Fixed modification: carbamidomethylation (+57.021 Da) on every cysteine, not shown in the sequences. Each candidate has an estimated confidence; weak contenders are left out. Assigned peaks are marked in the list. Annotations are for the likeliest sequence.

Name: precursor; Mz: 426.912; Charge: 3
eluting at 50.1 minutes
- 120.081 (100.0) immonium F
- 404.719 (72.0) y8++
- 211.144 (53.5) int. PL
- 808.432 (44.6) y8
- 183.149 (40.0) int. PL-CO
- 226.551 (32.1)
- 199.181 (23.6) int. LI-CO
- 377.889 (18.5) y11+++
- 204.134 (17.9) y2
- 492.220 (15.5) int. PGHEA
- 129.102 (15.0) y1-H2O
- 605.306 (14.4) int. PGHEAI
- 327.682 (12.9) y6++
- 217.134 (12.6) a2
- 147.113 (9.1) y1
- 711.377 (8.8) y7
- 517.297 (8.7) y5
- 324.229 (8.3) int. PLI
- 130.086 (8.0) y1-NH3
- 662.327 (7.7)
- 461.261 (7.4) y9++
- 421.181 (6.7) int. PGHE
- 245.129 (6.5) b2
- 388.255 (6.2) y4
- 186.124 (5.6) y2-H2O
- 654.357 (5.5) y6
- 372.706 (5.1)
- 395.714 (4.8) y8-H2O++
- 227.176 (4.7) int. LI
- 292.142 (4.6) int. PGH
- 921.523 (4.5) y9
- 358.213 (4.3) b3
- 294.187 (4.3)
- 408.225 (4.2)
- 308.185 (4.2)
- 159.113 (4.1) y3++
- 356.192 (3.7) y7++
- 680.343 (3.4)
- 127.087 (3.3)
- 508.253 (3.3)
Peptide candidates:
* FPLIPGHEAIGK | confident, 99%
Modified residues: none
Bond coverage: 11 of 11
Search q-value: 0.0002
Order taken from the database: none

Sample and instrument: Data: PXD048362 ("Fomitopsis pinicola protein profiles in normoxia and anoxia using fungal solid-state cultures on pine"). Sample organism: Fomitopsis pinicola. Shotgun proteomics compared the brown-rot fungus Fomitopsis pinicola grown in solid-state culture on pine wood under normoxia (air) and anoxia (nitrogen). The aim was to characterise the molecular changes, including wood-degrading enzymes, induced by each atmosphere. The protease here was trypsin. Note that the instrument was Orbitrap Exploris 480.